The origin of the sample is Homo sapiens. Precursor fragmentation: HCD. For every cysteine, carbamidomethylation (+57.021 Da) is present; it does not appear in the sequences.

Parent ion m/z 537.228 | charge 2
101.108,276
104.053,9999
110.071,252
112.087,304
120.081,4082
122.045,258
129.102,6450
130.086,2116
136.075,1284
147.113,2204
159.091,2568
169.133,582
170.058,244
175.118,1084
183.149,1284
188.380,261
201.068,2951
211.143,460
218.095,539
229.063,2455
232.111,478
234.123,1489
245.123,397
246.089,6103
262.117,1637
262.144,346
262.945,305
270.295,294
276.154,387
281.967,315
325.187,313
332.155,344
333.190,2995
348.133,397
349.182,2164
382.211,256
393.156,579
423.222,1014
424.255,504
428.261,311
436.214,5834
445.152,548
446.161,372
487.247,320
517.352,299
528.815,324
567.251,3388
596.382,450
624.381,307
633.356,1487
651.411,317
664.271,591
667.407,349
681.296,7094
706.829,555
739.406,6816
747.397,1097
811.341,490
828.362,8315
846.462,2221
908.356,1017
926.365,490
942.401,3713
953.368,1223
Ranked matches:
1. MNFNMSSSR: 99%
Formula: C42H68N14O15S2; Precursor neutral mass: 1072.441 Da
Peak assignments: 175.118 y1; 349.182 y3; 436.214 y4; 567.251 y5; 681.296 y6; 828.362 y7; 942.401 y8; 246.089 b2; 393.156 b3; 245.123 y2-17; 332.155 y3-17; 664.271 y6-17; 811.341 y7-17; 229.063 b2-17; 218.095 a2; 234.123 int. NF-28; 262.117 int. NF; 104.053 imm M; 112.087 imm R-17; 120.081 imm F